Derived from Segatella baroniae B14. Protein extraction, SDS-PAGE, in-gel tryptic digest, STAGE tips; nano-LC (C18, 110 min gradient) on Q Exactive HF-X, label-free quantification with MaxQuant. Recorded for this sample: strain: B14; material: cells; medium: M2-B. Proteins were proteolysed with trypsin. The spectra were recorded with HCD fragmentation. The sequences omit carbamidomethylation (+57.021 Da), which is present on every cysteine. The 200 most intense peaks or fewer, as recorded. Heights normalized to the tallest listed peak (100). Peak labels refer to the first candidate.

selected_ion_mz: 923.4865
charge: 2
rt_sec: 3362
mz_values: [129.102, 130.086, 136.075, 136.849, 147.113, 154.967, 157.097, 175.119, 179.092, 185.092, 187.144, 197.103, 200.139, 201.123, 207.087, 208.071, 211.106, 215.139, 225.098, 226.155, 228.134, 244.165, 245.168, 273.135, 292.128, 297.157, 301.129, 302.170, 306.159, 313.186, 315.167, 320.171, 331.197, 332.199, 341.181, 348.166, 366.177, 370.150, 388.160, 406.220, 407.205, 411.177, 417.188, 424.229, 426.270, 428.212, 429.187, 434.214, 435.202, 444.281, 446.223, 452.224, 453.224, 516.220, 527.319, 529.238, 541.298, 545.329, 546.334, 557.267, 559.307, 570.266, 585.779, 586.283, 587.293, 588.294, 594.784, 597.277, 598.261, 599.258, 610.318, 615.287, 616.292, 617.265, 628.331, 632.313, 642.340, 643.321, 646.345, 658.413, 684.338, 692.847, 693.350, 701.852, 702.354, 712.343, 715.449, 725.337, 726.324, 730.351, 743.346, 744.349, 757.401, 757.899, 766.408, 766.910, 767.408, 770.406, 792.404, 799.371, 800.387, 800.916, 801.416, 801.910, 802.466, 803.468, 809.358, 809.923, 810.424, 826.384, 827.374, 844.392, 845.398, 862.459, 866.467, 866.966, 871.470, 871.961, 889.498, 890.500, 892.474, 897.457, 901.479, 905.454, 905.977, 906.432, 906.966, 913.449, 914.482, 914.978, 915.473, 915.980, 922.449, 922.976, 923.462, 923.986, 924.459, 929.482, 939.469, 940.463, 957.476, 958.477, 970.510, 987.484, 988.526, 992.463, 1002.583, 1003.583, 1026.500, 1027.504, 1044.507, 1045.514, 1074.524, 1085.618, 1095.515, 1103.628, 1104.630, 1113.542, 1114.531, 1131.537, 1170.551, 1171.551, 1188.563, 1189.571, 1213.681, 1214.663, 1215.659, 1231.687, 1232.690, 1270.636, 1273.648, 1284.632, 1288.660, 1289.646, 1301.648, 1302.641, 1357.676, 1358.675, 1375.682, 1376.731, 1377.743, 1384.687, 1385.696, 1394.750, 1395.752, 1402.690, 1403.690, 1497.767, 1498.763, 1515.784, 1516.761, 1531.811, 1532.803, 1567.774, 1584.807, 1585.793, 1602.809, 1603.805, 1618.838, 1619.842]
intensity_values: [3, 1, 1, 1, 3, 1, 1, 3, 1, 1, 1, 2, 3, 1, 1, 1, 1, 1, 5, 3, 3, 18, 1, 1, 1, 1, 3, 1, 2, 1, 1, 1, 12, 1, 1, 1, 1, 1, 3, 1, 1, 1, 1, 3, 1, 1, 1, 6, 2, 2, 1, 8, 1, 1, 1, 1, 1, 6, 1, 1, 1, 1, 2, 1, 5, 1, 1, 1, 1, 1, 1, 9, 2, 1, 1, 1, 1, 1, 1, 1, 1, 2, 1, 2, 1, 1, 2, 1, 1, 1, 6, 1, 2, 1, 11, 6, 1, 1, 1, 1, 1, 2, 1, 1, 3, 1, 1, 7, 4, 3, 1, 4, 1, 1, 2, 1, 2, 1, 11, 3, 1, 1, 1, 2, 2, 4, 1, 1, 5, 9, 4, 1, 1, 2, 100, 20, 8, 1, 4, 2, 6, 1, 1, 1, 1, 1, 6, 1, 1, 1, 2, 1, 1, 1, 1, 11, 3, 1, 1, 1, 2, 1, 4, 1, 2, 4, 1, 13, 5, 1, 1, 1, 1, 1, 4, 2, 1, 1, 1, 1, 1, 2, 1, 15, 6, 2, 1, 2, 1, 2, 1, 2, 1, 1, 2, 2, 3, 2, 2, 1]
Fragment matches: y1-H2O at 129.102; y1-NH3 at 130.086; immonium Y at 136.075; y1 at 147.113; SP-CO internal at 157.097; SP internal at 185.092; TI-CO internal at 187.144; SH-CO internal at 197.103; a2 at 200.139; LS internal at 201.123; SH-H2O internal at 207.087; b2-NH3 at 211.106; TI internal at 215.139; SH internal at 225.098; y2-H2O at 226.155; b2 at 228.134; y2 at 244.165; y2 iso1 at 245.168; HY-CO internal at 273.135; YQ internal at 292.128; b3-H2O at 297.157; HY internal at 301.129; TIS internal at 302.170; y3-H2O at 313.186; b3 at 315.167; y3 at 331.197; y3 iso1 at 332.199; SHY-H2O internal at 370.150; SHY internal at 388.160; a4 at 424.229; y4-H2O at 426.270; HYQ internal at 429.187; b4-H2O at 434.214; b4-NH3 at 435.202; y4 at 444.281; b4 at 452.224; b4 iso1 at 453.224; SHYQ internal at 516.220; y5-H2O at 527.319; y5 at 545.329; y5 iso1 at 546.334; b10-H2O²⁺ at 557.267; b11-H2O²⁺ at 585.779; b11-H2O²⁺ iso1 at 586.283; a5 at 587.293; a5 iso1 at 588.294; b11²⁺ at 594.784; b5-H2O at 597.277; b5-NH3 at 598.261; b5 at 615.287; b5 iso1 at 616.292; y6 at 658.413; b13-H2O²⁺ at 692.847; b13-H2O²⁺ iso1 at 693.350; b13²⁺ at 701.852; b13²⁺ iso1 at 702.354; b6-H2O at 725.337; b6-NH3 at 726.324; b6 at 743.346; b6 iso1 at 744.349; y14-H2O²⁺ at 757.401; y14-H2O²⁺ iso1 at 757.899; y14²⁺ at 766.408; y14²⁺ iso1 at 766.910; y14²⁺ iso2 at 767.408; y15-H2O²⁺ at 800.916; y15-H2O²⁺ iso1 at 801.416; y15-H2O²⁺ iso2 at 801.910; y8 at 802.466; y8 iso1 at 803.468; y15²⁺ at 809.923; y15²⁺ iso1 at 810.424; b7-H2O at 826.384; b7-NH3 at 827.374; b7 at 844.392; b7 iso1 at 845.398; y16²⁺ at 866.467; y16²⁺ iso1 at 866.966; y9 at 889.498; y9 iso1 at 890.500; parent-H2O²⁺ at 914.482; parent-NH3²⁺ at 914.978; parent-NH3²⁺ iso1 at 915.473; parent-NH3²⁺ iso2 at 915.980; a8 at 929.482; b8-H2O at 939.469; b8 at 957.476; b8 iso1 at 958.477; y10 at 1002.583; y10 iso1 at 1003.583; b9-H2O at 1026.500; b9-H2O iso1 at 1027.504; b9 at 1044.507; b9 iso1 at 1045.514; y11-H2O at 1085.618; y11 at 1103.628; y11 iso1 at 1104.630; b10 at 1131.537; b11-H2O at 1170.551; b11-H2O iso1 at 1171.551; b11 at 1188.563; b11 iso1 at 1189.571; y12-H2O at 1213.681; y12-NH3 at 1214.663; y12-NH3 iso1 at 1215.659; y12 at 1231.687; y12 iso1 at 1232.690; a12 at 1273.648; b12 at 1301.648; b12 iso1 at 1302.641; y13-H2O at 1376.731; y13-H2O iso1 at 1377.743; b13-H2O at 1384.687; b13-H2O iso1 at 1385.696; y13 at 1394.750; y13 iso1 at 1395.752; b13 at 1402.690; b13 iso1 at 1403.690; b14-H2O at 1497.767; b14-H2O iso1 at 1498.763; b14 at 1515.784; y14 at 1531.811; y14 iso1 at 1532.803; b15-H2O at 1584.807; b15 at 1602.809; b15 iso1 at 1603.805; y15 at 1618.838; y15 iso1 at 1619.842
Sequences that fit: {"NLSHYQTISSGITLSPK": 0.99}
Formula: C81H132N22O27; Mass error: -2.6 ppm; Bonds covered: 16 of 16; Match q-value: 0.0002; From protein: Outer membrane protein beta-barrel domain-containing protein (PBR_0800, D8E0H5); Residues: 605-621; Taxon: Segatella baroniae